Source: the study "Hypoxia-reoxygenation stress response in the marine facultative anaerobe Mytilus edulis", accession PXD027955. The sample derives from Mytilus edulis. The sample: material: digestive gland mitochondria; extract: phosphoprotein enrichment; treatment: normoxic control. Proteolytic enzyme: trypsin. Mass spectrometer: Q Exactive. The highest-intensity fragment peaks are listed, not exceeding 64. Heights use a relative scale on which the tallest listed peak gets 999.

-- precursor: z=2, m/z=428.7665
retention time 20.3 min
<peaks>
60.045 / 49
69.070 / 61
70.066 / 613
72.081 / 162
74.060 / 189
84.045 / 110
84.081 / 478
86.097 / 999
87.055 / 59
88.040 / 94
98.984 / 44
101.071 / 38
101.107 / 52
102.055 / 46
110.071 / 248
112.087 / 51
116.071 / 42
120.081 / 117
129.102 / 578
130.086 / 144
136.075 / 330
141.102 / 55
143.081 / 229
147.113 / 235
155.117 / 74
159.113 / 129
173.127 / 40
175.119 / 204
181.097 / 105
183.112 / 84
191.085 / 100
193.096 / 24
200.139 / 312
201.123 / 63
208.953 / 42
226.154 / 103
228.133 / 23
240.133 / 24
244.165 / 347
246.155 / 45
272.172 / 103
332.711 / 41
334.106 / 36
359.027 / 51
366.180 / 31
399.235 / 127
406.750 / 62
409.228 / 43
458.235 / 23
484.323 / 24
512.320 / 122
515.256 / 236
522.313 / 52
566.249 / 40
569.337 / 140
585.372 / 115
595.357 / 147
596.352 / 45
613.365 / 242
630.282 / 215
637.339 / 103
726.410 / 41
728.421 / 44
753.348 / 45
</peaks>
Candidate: RIEITPK (highly likely, 90%)
Elemental formula: C38H69N11O11
Calculated mass: 855.5178 Da
Precursor mass error: +0.8 ppm
Explained intensity: 53%
Bond coverage: 4 of 6
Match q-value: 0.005
Neutral mass: 855.518 Da
Residues whose order the peaks leave open: R1-E3
Ion assignments:
imm P 70.066
imm T 74.060
imm E-H2O 84.045
imm K-NH3 84.081
imm L/I 86.097
imm K 101.107
imm E 102.055
imm R-NH3 112.087
y1-H2O 129.102
y1-NH3 130.086
y1 147.113
y2-H2O 226.154
y2 244.165
b3 399.235
a4 484.323
b4 512.320
a5 585.372
b5-H2O 595.357
b5 613.365